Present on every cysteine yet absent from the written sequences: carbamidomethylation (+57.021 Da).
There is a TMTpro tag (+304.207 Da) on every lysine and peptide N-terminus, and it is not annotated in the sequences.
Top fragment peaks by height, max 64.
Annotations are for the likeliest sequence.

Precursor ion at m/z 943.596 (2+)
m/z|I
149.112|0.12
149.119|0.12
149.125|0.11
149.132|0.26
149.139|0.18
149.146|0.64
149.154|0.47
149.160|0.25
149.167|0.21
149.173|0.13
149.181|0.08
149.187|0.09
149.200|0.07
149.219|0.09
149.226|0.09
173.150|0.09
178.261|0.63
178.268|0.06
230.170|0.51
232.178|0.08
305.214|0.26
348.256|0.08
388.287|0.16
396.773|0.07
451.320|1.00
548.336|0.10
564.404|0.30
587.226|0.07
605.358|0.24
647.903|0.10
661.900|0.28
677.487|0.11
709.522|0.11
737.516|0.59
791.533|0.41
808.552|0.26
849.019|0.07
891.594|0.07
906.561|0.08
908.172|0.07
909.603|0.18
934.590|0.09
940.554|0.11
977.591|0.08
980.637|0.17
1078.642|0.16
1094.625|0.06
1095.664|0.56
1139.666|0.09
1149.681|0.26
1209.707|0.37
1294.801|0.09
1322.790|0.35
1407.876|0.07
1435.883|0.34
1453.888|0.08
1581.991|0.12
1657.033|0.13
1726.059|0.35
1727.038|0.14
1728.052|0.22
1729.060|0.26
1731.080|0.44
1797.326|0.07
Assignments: 451.320 = y1; 564.404 = y2; 677.487 = y3; 791.533 = y4; 906.561 = y5; 977.591 = y6; 1078.642 = y7; 1149.681 = y8; 737.516 = b1; 808.552 = b2; 909.603 = b3; 980.637 = b4; 1095.664 = b5; 548.336 = b5++; 1209.707 = b6; 605.358 = b6++; 1322.790 = b7; 661.900 = b7++; 1435.883 = b8; 891.594 = b3-H2O; 709.522 = a1; 1294.801 = a7; 1407.876 = a8; 934.590 = parent-H2O++; 305.214 = whole tag
Candidate: KATADNLIK
Chance of being right: 99%
Chemical formula: C66[13C]21H151N15[15N]6O23; Calculated mass: 1885.1818 Da; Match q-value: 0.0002; Protein's organism: Mus musculus; Measured neutral mass: 1885.177 Da; Order taken from the database: none

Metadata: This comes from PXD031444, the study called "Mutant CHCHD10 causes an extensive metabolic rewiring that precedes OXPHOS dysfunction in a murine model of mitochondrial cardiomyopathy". Species: Mus musculus. Recorded for this sample: material: heart. For digestion, trypsin was used. Mass spectrometer: Orbitrap Fusion Lumos. Fragmentation method: HCD.